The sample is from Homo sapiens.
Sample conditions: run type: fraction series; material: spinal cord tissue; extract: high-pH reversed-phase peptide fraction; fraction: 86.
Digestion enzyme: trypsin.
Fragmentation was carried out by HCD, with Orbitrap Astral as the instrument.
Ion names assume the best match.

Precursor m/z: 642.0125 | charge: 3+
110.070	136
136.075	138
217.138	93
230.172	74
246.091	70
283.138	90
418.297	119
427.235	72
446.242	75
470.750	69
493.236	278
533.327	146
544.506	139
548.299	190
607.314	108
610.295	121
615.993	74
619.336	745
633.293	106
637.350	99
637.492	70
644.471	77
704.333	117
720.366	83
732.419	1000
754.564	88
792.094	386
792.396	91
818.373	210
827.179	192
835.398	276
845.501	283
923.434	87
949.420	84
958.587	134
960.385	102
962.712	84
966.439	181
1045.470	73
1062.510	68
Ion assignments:
ion	m/z
b4	732.419
b3	619.336
b5	845.501
y5	493.236
y8	835.398
y8-NH3	818.373
b2	548.299
y9	966.439
b6	958.587
y7-NH3	704.333
y6-NH3	633.293
y9-NH3	949.420
internal MN	246.091
Putative peptide: [+304.2071]-DQALILMNAR[+0.9840]GSSSR
Conf.: 0.90
Runners-up: none found
Mods: a TMTpro tag on the N-terminus and citrullination on R10; Elemental formula: C73[13C]7H139N23[15N]2O27S; Bond coverage: 7 of 14; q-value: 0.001